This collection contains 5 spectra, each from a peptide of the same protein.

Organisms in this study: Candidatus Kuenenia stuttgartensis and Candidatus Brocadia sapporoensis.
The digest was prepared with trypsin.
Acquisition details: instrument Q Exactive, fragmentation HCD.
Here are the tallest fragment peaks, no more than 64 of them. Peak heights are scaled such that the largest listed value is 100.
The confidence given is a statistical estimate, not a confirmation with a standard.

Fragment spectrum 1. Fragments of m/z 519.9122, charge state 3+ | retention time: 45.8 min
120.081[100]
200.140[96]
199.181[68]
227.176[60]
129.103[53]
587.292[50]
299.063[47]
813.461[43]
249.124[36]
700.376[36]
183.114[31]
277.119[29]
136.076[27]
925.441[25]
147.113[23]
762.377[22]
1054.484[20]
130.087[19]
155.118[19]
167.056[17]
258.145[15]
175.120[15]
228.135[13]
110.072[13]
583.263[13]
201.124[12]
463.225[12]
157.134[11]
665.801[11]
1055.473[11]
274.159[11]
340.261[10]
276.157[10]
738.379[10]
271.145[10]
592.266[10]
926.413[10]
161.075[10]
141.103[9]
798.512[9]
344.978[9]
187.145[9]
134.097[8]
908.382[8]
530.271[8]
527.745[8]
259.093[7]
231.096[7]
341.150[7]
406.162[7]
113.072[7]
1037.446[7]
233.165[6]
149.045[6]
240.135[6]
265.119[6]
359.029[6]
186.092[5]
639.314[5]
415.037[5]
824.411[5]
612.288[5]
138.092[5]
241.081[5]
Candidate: NLFEEYGGRSEEK, 0.99
Matched peaks:
147.113 y1
276.157 y2
762.377 y7
925.441 y8
463.225 y8^2
1054.484 y9
527.745 y9^2
592.266 y10^2
665.801 y11^2
228.135 b2
129.103 y1-H2O
130.087 y1-NH3
258.145 y2-H2O
583.263 y10-H2O^2
200.140 a2
406.162 internal FEE
120.081 imm(F)
136.076 imm(Y)

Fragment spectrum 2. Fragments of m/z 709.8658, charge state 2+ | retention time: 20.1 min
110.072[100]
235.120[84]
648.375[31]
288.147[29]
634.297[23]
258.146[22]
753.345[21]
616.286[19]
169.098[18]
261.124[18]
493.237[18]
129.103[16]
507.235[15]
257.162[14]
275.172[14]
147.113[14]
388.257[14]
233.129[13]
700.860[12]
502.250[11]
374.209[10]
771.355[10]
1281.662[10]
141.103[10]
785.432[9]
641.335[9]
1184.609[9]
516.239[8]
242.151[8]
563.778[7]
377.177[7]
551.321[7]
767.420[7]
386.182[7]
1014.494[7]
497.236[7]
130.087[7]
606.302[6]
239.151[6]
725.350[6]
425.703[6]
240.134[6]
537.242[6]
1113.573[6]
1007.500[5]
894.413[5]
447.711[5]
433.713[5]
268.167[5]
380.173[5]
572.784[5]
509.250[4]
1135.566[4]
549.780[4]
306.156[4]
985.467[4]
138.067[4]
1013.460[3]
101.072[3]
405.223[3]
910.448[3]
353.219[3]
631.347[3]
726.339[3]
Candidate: HPAVNDHPYLQK, 0.99
Matched peaks:
147.113 y1
275.172 y2
388.257 y3
551.321 y4
648.375 y5
785.432 y6
1014.494 y8
1113.573 y9
1184.609 y10
1281.662 y11
641.335 y11^2
235.120 b2
306.156 b3
405.223 b4
634.297 b6
771.355 b7
386.182 b7^2
516.239 b9^2
572.784 b10^2
129.103 y1-H2O
130.087 y1-NH3
257.162 y2-H2O
258.146 y2-NH3
631.347 y5-NH3
288.147 b3-H2O
616.286 b6-H2O
753.345 b7-H2O
377.177 b7-H2O^2
425.703 b8-H2O^2
1013.460 b9-H2O
507.235 b9-H2O^2
563.778 b10-H2O^2
606.302 a6
700.860 parent-H2O^2
141.103 internal PA-CO
169.098 internal PA
233.129 internal PY-CO
242.151 internal LQ
261.124 internal PY
268.167 internal PAV
374.209 internal PYL
497.236 internal PAVND
101.072 imm(Q)
110.072 imm(H)

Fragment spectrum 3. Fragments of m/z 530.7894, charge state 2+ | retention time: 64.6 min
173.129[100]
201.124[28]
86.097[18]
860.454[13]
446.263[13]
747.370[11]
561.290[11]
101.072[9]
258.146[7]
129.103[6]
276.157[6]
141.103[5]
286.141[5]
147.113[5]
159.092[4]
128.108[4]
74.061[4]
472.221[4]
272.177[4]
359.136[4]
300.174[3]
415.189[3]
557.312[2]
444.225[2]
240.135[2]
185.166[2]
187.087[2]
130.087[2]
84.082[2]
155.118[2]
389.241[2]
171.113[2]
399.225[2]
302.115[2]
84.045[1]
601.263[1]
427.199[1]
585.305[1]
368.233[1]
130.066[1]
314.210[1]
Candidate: TVLWDGLEK, 0.99
Matched peaks:
147.113 y1
276.157 y2
389.241 y3
446.263 y4
561.290 y5
747.370 y6
860.454 y7
201.124 b2
314.210 b3
129.103 y1-H2O
130.087 y1-NH3
258.146 y2-H2O
74.061 a1
173.129 a2
171.113 internal GL
272.177 internal LW-CO
286.141 internal DGL
300.174 internal LW
302.115 internal WD
359.136 internal WDG
472.221 internal LWDG
84.045 imm(E-H2O)
84.082 imm(K-NH3)
86.097 imm(L/I)
159.092 imm(W)

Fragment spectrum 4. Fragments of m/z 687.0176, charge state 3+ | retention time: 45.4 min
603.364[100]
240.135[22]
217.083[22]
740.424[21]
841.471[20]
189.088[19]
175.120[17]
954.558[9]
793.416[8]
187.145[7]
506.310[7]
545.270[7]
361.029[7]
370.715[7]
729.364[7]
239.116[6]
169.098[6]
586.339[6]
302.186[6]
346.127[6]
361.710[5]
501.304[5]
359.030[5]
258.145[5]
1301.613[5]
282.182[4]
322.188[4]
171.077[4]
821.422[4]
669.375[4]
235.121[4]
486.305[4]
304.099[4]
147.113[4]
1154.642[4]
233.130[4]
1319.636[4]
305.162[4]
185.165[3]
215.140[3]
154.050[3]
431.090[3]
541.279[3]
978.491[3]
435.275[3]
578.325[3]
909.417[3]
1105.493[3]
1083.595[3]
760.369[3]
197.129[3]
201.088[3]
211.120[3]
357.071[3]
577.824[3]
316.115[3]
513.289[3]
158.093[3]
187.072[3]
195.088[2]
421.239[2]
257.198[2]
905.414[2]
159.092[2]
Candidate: SEEKKGMDAELTHPAIFR, 0.99
Matched peaks:
175.120 y1
322.188 y2
435.275 y3
506.310 y4
603.364 y5
302.186 y5^2
740.424 y6
370.715 y6^2
841.471 y7
421.239 y7^2
954.558 y8
1083.595 y9
1154.642 y10
577.824 y10^2
729.364 y13^2
793.416 y14^2
217.083 b2
346.127 b3
905.414 b8
1105.493 b10
1319.636 b12
158.093 y1-NH3
305.162 y2-NH3
586.339 y5-NH3
1301.613 b12-H2O
189.088 a2
169.098 internal PA
187.072 internal DA
187.145 internal LT-CO
197.129 internal LT-H2O
201.088 internal AE
211.120 internal TH-CO
215.140 internal LT
235.121 internal HP
239.116 internal TH
240.135 internal EK-H2O
257.198 internal KK
258.145 internal EK
282.182 internal PAI
304.099 internal GMD
316.115 internal DAE
578.325 y10^2 13C

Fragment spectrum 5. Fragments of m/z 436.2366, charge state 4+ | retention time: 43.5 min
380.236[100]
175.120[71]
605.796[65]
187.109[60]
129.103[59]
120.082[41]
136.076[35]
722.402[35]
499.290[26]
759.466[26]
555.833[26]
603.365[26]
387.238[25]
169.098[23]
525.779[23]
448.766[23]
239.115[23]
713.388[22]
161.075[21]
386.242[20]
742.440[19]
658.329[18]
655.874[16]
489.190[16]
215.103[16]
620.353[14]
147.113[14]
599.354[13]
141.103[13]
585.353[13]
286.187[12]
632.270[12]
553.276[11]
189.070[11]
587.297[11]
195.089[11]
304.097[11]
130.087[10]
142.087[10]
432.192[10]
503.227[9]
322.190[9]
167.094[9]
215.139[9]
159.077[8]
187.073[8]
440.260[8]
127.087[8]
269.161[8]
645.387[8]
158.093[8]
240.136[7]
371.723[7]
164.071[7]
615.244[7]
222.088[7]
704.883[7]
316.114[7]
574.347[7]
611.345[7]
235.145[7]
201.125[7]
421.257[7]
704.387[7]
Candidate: KGMDAELTHPAIFRR, 0.99
Matched peaks:
175.120 y1
759.466 y6
380.236 y6^2
448.766 y7^2
499.290 y8^2
555.833 y9^2
620.353 y10^2
655.874 y11^2
713.388 y12^2
432.192 b4
503.227 b5
632.270 b6
158.093 y1-NH3
574.347 y4-NH3
645.387 y5-NH3
742.440 y6-NH3
371.723 y6-NH3^2
611.345 y10-H2O^2
704.387 y12-H2O^2
169.098 b2-NH3
615.244 b6-NH3
159.077 internal DA-CO
161.075 internal GM-CO
187.073 internal DA
189.070 internal GM
215.139 internal LT
239.115 internal TH
304.097 internal GMD
316.114 internal DAE
585.353 internal PAIFR
120.082 imm(F)
704.883 y12-H2O^2 13C

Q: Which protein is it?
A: Putative PQQ biosynthesis protein C (pqqC, Q1PYI1, Kuenenia stuttgartiensis).

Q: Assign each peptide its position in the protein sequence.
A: HPAVNDHPYLQK (19-30), NLFEEYGGRSEEK (77-89), SEEKKGMDAELTHPAIFR (86-103), KGMDAELTHPAIFRR (90-104), TVLWDGLEK (224-232).

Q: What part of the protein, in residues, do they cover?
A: Covered residues: 49/236 (21%).